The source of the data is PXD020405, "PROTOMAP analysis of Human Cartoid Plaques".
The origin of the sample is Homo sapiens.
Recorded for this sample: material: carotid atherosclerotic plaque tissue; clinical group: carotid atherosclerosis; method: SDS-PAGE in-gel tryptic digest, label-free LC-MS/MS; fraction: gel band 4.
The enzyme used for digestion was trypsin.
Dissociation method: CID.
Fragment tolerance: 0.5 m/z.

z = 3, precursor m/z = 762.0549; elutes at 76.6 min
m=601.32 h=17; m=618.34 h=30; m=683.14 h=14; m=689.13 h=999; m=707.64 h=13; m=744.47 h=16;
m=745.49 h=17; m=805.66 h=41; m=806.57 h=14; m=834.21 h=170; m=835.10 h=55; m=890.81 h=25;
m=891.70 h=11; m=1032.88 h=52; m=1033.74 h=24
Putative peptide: GYP(+15.99)GNIGPVGAAGAP(+15.99)GPHGPVGPAGK (30%)
Precursor neutral mass: 2283.143 Da
Matched peaks: 618.34 (b6); 689.13 (y24+++); 805.66 (y19++); 834.21 (y20++); 890.81 (y21++); 1032.88 (y24++)